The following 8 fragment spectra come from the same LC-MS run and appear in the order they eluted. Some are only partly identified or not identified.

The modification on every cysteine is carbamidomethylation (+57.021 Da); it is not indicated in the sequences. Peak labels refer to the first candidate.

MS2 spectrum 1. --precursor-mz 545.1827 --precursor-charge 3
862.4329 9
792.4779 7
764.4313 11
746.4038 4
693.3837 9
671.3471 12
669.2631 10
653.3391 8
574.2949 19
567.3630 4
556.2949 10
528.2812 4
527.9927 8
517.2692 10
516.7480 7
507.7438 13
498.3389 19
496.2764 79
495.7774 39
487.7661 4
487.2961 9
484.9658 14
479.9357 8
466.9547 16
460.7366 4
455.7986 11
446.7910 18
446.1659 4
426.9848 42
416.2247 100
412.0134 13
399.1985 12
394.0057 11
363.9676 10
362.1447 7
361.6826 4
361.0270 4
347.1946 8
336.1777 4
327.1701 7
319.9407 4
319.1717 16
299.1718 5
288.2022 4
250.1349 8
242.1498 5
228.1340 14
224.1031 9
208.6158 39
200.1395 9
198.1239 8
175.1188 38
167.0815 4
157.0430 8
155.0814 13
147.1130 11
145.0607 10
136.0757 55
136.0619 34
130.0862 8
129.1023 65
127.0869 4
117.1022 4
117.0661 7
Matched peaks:
175.12: y1 +R
319.17: y3 +GS
416.22: y4 +P
208.62: y4^2
517.27: y5 +T
574.29: y6 +G
671.35: y7 +P
336.18: y7^2
145.06: b2 +SG
399.20: y4-NH3
250.13: y5-H2O^2
653.34: y7-H2O
327.17: y7-H2O^2
117.07: a2
136.08: immonium Y
Proposed peptide: SGYS(ph)S(ph)PGS(ph)PGTPGSR - likely, 65%; or S(ph)GYSS(ph)PGS(ph)PGTPGSR - long shot, 5%; or SGY(ph)S(ph)S(ph)PGSPGTPGSR - long shot, 5%; or S(ph)GYS(ph)S(ph)PGSPGTPGSR - long shot, 5%
The doubt is over which residue is modified.
Precursor neutral mass: 1632.526 Da

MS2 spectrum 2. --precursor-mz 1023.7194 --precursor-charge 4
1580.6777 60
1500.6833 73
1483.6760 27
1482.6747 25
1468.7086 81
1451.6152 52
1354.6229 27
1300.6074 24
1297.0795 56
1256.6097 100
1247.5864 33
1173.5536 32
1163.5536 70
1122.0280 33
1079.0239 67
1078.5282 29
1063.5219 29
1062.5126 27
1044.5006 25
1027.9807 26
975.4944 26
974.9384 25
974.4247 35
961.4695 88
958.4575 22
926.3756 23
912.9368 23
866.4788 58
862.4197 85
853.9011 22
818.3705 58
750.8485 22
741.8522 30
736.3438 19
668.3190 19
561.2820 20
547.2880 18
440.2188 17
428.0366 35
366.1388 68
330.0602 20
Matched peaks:
736.34: y7
961.47: y9 +PQ
1062.51: y10 +T
1163.55: y11 +T
1300.61: y12 +H
1468.71: y14 +PA
862.42: y17^2 +PAS
912.94: y18^2 +T
1027.98: y20^2 +TE
1078.53: y21^2 +T
1122.03: y22^2 +S
1256.61: y25^2 +PAT
818.37: b7
1451.62: b12
1580.68: b13 +Q(deam)
1044.50: y10-H2O
1354.62: y13-NH3
853.90: y17-NH3^2
1247.59: y25-H2O^2
1482.67: b13-H3PO4
741.85: b13-H3PO4^2
1063.52: y10 13C
1079.02: y21^2 13C
1483.68: b13-H3PO4 13C
Proposed peptide: TQSEESRPQS(ph)LQQ(deam)PATSTTETPASPAHTTPQTQSTSGR - long shot, 30%; or TQSEESRPQS(ph)LQ(deam)QPATSTTETPASPAHTTPQTQSTSGR - long shot, 25%; or TQSEESRPQ(deam)S(ph)LQQPATSTTETPASPAHTTPQTQSTSGR - long shot, 20%; or TQSEESRPQS(ph)LQQPATSTTETPASPAHTTPQTQSTSGR isolated at M+1 - long shot, 5%
Deamidation and a 13C precursor both add about 1 Da.
Precursor neutral mass: 4090.848 Da

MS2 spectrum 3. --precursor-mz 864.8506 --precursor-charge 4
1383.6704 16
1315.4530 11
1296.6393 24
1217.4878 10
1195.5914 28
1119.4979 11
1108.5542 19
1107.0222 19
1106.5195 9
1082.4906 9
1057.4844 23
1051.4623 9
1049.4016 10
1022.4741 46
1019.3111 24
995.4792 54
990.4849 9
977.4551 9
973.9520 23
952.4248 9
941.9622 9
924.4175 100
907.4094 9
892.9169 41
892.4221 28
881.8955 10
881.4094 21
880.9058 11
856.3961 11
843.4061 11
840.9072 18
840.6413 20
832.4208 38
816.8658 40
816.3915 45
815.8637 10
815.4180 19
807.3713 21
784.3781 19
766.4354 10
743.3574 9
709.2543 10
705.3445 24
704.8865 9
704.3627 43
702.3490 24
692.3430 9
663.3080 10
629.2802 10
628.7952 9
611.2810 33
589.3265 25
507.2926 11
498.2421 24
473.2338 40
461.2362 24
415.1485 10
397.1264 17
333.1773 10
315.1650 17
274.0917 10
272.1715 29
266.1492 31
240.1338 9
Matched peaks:
333.18: y3 +EGK
461.24: y4 +Q
589.33: y5 +K
704.36: y6 +D
832.42: y7 +Q
995.48: y8 +Y
498.24: y8^2
1108.55: y9 +L
1195.59: y10 +S
1296.64: y11 +T
1383.67: y12 +S
692.34: y12^2
816.39: y14^2 +M(ox)T
880.91: y15^2 +E
924.42: y16^2 +S
973.95: y17^2 +V
1022.47: y18^2 +P
473.23: b4
1019.31: b8
315.17: y3-H2O
977.46: y8-H2O
784.38: y14-CH4SO^2
807.37: y14-H2O^2
892.42: y16-CH4SO^2
990.48: y18-CH4SO^2
1106.52: y20-H3PO4^2
709.25: b6-H3PO4
1049.40: b9-H3PO4
1315.45: b11-H3PO4
881.41: y15^2 13C
892.92: y16-CH4SO^2 13C
1107.02: y20-H3PO4^2 13C
Proposed peptide: SEKQS(ph)S(ph)PDQVS(ph)PVSEM(ox)TSTSLYQDKQEGK - very likely, 85%; or S(ph)EKQSS(ph)PDQVS(ph)PVSEM(ox)TSTSLYQDKQEGK - long shot, 5%
The doubt is over which residue is modified.
Molecular formula: C132H217N36O64P3S
Theoretical neutral mass: 3455.3766 Da
Precursor mass error: -1.0 ppm
Precursor neutral mass: 3455.373 Da
Order taken from the database: S1-Q4, S5-D8, Q9-S11, M16-T17, E27-K29

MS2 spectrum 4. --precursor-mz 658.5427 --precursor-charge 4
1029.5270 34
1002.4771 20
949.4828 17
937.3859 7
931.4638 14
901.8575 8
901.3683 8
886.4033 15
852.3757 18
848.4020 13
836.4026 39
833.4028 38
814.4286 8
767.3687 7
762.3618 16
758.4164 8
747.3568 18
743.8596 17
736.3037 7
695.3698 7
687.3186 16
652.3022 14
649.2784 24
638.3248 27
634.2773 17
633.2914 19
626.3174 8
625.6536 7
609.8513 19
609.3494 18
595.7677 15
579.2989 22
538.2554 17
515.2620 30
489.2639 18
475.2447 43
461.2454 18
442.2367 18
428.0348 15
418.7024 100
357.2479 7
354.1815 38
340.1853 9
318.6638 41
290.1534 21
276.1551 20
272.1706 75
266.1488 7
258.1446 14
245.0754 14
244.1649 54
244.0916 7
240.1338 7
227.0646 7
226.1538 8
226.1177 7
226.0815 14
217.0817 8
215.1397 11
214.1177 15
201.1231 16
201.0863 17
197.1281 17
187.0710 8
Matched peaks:
272.17: y2 +PR
442.24: b4
579.30: b5 +H
290.15: b5^2
318.66: b6^2 +G
354.18: b7^2 +A
836.40: b8 +E
418.70: b8^2
949.48: b9 +I
475.24: b9^2
538.26: b15^3
736.30: y13-H3PO4^2
931.46: b9-H2O
Proposed peptide: ARVDHGAEIITQS(ph)PGRSS(ph)VAS(ph)PR - toss-up, 40%; or ARVDHGAEIITQS(ph)PGRS(ph)SVAS(ph)PR - long shot, 30%; or ARVDHGAEIIT(ph)QSPGRSS(ph)VAS(ph)PR - long shot, 5%; or ARVDHGAEIIT(ph)QSPGRS(ph)SVAS(ph)PR - long shot, 5%
The doubt is over which residue is modified.
Precursor neutral mass: 2630.142 Da

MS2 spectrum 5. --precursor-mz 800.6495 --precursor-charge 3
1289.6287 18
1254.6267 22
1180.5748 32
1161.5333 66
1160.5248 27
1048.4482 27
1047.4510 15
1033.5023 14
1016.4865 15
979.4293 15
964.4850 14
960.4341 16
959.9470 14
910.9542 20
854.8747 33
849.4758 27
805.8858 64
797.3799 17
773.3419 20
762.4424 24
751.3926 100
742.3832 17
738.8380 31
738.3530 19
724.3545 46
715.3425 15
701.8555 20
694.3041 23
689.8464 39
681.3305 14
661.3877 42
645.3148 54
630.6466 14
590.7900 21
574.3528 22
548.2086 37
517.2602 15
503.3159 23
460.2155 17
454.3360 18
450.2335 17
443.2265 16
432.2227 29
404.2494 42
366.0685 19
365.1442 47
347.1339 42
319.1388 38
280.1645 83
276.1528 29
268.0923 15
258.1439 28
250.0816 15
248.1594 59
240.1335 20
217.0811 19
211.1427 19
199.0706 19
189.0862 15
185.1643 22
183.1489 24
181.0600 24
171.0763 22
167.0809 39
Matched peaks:
276.15: y2 +EK
404.25: y3 +K
503.32: y4 +V
574.35: y5 +A
661.39: y6 +S
762.44: y7 +T
849.48: y8 +S
964.49: y9 +D
738.84: y13^2
217.08: b2 +ES
258.14: y2-H2O
1033.50: y10-H3PO4
517.26: y10-H3PO4^2
1180.57: y11-H3PO4
590.79: y11-H3PO4^2
689.85: y13-H3PO4^2
773.34: y14-H3PO4^2
854.87: y15-H3PO4^2
959.95: y17-H3PO4^2
199.07: b2-H2O
366.07: b3-H2O
189.09: a2
Proposed peptide: ESS(ph)PLYS(ph)PTFS(ph)DSTSAVKEK - very likely, 95%
Molecular formula: C94H149N22O45P3
Theoretical neutral mass: 2398.9260 Da
Precursor mass error: +0.3 ppm
Precursor neutral mass: 2398.927 Da
Order taken from the database: E1-S2, S3-S7, P8-S11, E19-K20

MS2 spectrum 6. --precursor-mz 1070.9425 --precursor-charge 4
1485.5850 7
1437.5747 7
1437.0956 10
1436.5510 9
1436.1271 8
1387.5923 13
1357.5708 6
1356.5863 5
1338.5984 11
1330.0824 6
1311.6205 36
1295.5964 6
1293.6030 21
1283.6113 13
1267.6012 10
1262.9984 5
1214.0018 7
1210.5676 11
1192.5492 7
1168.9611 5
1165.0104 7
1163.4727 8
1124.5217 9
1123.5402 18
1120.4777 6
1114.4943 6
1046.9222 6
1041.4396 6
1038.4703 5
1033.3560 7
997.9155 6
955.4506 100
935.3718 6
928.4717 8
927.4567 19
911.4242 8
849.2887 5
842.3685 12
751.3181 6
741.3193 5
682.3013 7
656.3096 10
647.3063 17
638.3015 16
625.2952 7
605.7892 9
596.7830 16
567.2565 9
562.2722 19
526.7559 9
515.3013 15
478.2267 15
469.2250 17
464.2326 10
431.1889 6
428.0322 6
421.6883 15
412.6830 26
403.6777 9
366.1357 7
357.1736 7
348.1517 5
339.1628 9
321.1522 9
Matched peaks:
515.30: y4
682.30: y5 +S(ph)
849.29: y6 +S(ph)
567.26: b5
741.32: b7 +SS
842.37: b8 +T
421.69: b8^2
955.45: b9 +L
478.23: b9^2
526.76: b10^2 +P
1123.54: b11 +A
562.27: b11^2
1210.57: b12 +S
605.79: b12^2
1311.62: b13 +T
656.31: b13^2
751.32: y6-H3PO4
1033.36: y8-H2O
1168.96: y21-H3PO4^2
1263.00: y23-H3PO4^2
1436.55: y26-H3PO4^2
412.68: b8-H2O^2
469.23: b9-H2O^2
1192.55: b12-H2O
596.78: b12-H2O^2
1293.60: b13-H2O
647.31: b13-H2O^2
927.46: a9
348.15: int. PSY
357.17: int. PAST
Proposed peptide: SRGEHSSTLPASTPSYTSGTS(ph)PTSLSSLEEDSDS(ph)S(ph)PSRR - long shot, 35%; or SRGEHSSTLPASTPSYTSGTSPTS(ph)LSSLEEDSDS(ph)S(ph)PSRR - long shot, 10%; or SRGEHSSTLPASTPSYTSGTSPTSLS(ph)SLEEDSDS(ph)S(ph)PSRR - long shot, 10%; or SRGEHSSTLPASTPSYTSGTSPTSLSSLEEDS(ph)DS(ph)S(ph)PSRR - long shot, 5%
The doubt is over which residue is modified.
Precursor neutral mass: 4279.741 Da

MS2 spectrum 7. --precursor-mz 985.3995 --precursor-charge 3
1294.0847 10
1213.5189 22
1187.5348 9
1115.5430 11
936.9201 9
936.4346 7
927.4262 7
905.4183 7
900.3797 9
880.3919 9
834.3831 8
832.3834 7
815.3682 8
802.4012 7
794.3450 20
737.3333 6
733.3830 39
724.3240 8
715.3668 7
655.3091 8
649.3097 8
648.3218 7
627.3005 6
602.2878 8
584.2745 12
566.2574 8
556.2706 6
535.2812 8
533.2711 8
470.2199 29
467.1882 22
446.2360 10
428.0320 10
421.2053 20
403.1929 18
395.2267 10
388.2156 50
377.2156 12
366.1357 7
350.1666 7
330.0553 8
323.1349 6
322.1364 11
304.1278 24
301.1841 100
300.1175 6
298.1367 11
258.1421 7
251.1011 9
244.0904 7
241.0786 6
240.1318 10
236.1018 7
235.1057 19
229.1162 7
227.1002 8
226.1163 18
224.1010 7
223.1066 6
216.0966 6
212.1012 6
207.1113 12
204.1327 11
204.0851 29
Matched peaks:
204.13: y2 +GK
301.18: y3 +P
388.22: y4 +S
535.28: y5 +F
733.38: y7 +PT
900.38: y8 +S(ph)
1213.52: y11 +PSE
235.11: b2 +AY
322.14: b3 +S
584.27: b5 +YV
655.31: b6 +A
715.37: y7-H2O
802.40: y8-H3PO4
1115.54: y11-H3PO4
737.33: y15-H3PO4^2
304.13: b3-H2O
467.19: b4-H2O
566.26: b5-H2O
724.32: b7-H3PO4
207.11: a2
556.27: a5
223.11: int. YS-CO
251.10: int. YS
350.17: int. SYV
395.23: int. PPLS
421.21: int. SYVA
Proposed peptide: AYSYVAS(ph)SS(ph)PPLSPSSPSES(ph)PTFSPGK - long shot, 20%; or AYSYVASS(ph)S(ph)PPLSPSSPSES(ph)PTFSPGK - long shot, 15%; or AYSYVASS(ph)SPPLS(ph)PSSPSES(ph)PTFSPGK - long shot, 15%; or AYSYVAS(ph)SSPPLS(ph)PSSPSES(ph)PTFSPGK - long shot, 10%
The doubt is over which residue is modified.
Precursor neutral mass: 2953.177 Da

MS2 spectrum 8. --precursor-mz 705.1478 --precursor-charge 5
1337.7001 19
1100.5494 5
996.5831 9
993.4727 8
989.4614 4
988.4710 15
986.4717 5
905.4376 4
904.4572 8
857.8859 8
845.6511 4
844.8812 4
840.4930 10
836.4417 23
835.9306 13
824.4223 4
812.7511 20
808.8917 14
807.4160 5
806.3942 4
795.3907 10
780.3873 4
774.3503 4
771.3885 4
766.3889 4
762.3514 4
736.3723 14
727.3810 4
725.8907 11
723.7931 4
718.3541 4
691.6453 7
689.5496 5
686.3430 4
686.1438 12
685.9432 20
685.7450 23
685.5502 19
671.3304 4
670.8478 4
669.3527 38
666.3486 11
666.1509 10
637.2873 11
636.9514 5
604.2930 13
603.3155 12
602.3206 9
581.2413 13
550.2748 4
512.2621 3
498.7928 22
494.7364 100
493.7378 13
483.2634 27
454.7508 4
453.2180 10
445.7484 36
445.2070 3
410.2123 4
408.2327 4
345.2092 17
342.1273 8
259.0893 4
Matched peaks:
345.21: y3 +PTK
840.49: y7
996.58: y9 +GV
498.79: y9^2
1337.70: y12 +PEN(deam)
669.35: y12^2
725.89: y13^2 +L
807.42: y14^2 +Y
835.93: y15^2 +G
904.46: y16^2 +H
603.32: y16^3
581.24: b5
905.44: b8 +PAR
453.22: b8^2
736.37: b14^2
857.89: b15^2 +Y(ph)
636.95: b17^3 +HG
483.26: b5-H3PO4
988.47: b9-H2O
989.46: b9-NH3
454.75: b9-H3PO4^2
494.74: b9-H2O^2
671.33: b13-NH3^2
727.38: b14-H2O^2
808.89: b15-H3PO4^2
685.55: parent-H3PO4^5
342.13: int. PEN(deam)
637.29: b17^3 13C
685.75: parent-H3PO4^5 13C
685.94: parent-H3PO4^5 13C2
686.14: parent-H3PO4^5 13C3
Proposed peptide: VAS(ph)RSPARTPPASLY(ph)HGYLPEN(deam)GVLRPEPTK - very likely, 90%
Molecular formula: C150H239N43O51P2
Theoretical neutral mass: 3520.6905 Da
Precursor mass error: +3.4 ppm
Precursor neutral mass: 3520.703 Da
Order taken from the database: V1-S5, P6-R8, T9-L14, P20-N22, G23-V24, L25-E28, P29-K31

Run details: Species in the dataset: Macaca mulatta and Rattus norvegicus. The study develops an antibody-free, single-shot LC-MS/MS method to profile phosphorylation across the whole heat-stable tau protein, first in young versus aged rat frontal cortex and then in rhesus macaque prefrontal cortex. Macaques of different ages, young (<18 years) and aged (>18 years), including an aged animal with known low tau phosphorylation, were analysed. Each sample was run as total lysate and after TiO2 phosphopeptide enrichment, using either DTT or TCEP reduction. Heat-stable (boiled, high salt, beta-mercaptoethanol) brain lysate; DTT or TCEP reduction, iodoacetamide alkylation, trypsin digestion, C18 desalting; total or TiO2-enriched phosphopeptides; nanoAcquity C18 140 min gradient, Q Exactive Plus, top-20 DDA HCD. Sample details: material: dorsolateral prefrontal cortex; time: 15.5 years of age; age group: young; extract: heat-stable fraction, TiO2 phosphopeptide enrichment. Proteins were digested with trypsin.